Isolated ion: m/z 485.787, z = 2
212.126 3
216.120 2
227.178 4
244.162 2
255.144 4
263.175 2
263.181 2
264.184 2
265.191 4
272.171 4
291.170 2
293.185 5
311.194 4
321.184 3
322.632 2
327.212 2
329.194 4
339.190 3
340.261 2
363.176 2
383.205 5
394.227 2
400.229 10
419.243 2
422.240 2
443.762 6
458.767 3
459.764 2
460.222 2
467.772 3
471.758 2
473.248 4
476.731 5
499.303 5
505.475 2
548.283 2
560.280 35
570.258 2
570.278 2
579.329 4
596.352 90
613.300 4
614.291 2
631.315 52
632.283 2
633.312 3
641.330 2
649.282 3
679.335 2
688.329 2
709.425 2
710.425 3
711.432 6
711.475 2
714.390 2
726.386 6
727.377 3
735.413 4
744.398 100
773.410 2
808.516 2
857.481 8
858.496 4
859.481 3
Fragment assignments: 227.18 (b2), 255.14 (y2-NH3), 272.17 (y2), 340.26 (b3), 473.25 (y4), 560.28 (y5), 613.30 (y6-H2O), 614.29 (y6-NH3), 631.32 (y6), 726.39 (y7-H2O), 727.38 (y7-NH3), 744.40 (y7), 857.48 (y8)
Call: IILASNSPR
Match confidence: very strong
Not ruled out: nothing close
PTMs: none | Formula: C42H75N13O13 | Calculated monoisotopic mass: 969.5607 Da | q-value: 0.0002 | Taxon: Phocaeicola dorei

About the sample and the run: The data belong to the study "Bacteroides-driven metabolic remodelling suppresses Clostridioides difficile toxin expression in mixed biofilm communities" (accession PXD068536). Sampled organism(s): Phocaeicola dorei CL02T00C15. Experimental condition: strain: CL02T00C15; medium: SAB+ broth. Proteolysis: trypsin. Instrument = timsTOF Pro.